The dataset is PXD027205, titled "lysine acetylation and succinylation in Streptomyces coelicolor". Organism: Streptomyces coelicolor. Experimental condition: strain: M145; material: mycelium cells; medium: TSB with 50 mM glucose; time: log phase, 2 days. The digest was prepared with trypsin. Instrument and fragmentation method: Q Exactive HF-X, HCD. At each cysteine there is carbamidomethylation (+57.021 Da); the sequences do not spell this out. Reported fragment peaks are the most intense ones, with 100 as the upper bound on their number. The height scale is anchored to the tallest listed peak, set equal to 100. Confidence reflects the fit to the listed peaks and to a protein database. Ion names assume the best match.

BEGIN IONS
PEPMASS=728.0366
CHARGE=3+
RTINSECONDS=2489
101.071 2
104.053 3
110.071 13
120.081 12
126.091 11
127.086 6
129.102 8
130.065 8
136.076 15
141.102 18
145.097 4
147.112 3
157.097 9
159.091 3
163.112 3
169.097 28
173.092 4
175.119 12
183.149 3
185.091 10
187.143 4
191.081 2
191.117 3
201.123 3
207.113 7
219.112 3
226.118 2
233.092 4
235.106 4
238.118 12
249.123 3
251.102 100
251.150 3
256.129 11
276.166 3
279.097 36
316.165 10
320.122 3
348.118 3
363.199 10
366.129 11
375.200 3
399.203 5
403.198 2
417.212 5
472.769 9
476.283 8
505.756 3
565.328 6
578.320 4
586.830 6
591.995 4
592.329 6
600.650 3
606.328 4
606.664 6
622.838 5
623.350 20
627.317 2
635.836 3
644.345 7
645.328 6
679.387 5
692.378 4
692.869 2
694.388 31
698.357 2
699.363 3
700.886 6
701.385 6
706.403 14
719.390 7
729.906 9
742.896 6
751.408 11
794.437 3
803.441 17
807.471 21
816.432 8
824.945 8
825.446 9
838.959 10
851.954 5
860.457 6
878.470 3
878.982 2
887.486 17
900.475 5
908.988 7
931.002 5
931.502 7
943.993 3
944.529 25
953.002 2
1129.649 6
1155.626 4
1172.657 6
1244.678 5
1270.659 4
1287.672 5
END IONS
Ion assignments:
* 175.119 = y1
* 276.166 = y2
* 363.199 = y3
* 476.283 = y4
* 623.350 = y5
* 694.388 = y6
* 807.471 = y7
* 944.529 = y8
* 472.769 = y8(2+)
* 1172.657 = y10
* 586.830 = y10(2+)
* 1287.672 = y11
* 644.345 = y11(2+)
* 700.886 = y12(2+)
* 751.408 = y13(2+)
* 824.945 = y14(2+)
* 860.457 = y15(2+)
* 908.988 = y16(2+)
* 279.097 = b2
* 366.129 = b3
* 606.328 = y5-17
* 1155.626 = y10-17
* 578.320 = y10-17(2+)
* 1270.659 = y11-17
* 635.836 = y11-17(2+)
* 692.378 = y12-17(2+)
* 742.896 = y13-17(2+)
* 816.432 = y14-17(2+)
* 851.954 = y15-17(2+)
* 900.475 = y16-17(2+)
* 943.993 = y17-17(2+)
* 348.118 = b3-18
* 251.102 = a2
* 141.102 = PA-28 internal
* 157.097 = SP-28 internal
* 169.097 = PA internal
* 185.091 = SP internal
* 191.117 = AF-28 internal
* 201.123 = LS internal
* 219.112 = AF internal
* 238.118 = SPA-18 internal
* 249.123 = FT internal
* 251.150 = HL internal
* 256.129 = SPA internal
* 316.165 = PAF internal
* 403.198 = SPAF internal
* 417.212 = PAFT internal
* 645.328 = PAFTLD internal
* 110.071 = immonium H
* 120.081 = immonium F
* 136.076 = immonium Y
* 701.385 = y12(2+) 13C
* 825.446 = y14(2+) 13C
Peptide call: DYSPAFTLDGK[+43.0058]HLAFLSTR
Reliability: strong
Modified residues: carbamylation on K11
Chemical formula: C99H148N26O30
Calculated mass: 2181.0855 Da
Bond coverage: 16 of 18
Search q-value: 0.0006